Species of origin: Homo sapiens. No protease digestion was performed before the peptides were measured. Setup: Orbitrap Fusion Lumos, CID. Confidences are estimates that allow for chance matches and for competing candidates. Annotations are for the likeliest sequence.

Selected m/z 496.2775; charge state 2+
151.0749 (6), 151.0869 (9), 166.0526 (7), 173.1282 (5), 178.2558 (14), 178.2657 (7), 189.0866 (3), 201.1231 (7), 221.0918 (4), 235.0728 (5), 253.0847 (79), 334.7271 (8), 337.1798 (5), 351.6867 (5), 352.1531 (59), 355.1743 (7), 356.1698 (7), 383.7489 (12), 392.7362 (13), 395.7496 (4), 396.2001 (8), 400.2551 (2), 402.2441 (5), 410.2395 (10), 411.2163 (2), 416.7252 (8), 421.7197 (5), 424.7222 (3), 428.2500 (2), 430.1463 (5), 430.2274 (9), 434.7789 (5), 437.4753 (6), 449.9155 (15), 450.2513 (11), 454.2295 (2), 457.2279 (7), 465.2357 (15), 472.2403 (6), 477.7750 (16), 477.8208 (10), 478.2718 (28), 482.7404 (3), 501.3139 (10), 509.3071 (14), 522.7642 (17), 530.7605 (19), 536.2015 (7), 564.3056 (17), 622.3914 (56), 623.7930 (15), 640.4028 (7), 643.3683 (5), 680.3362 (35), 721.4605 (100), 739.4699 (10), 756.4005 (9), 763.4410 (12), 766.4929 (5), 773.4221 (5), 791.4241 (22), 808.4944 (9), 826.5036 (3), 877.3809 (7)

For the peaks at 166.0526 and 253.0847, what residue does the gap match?
The gap is 87.0321, which matches serine (S), residue mass 87.0320.

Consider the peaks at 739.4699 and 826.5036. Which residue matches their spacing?
Subtraction gives 87.0337, which matches the residue mass of serine (S) (87.0320).

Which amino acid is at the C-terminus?
M, methionine.

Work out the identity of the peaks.
166.0526 is y1, 253.0847 is y2, 352.1531 is y3, 465.2357 is y4, 564.3056 is y5, 763.4410 is y7, 428.2500 is b4, 640.4028 is b6, 739.4699 is b7, 826.5036 is b8, 189.0866 is y2-64, 235.0728 is y2-18, 410.2395 is b4-18, 509.3071 is b5-18, 622.3914 is b6-18, 721.4605 is b7-18, 808.4944 is b8-18, 201.1231 is a2, 400.2551 is a4

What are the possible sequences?
EVAKVIVSM[+15.9949] (very high, 99%)

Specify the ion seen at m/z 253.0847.
The peak at m/z 253.0847 is y2: the last 2 residues (SM), charge 1+.

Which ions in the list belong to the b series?
b4, b6, b7 and b8.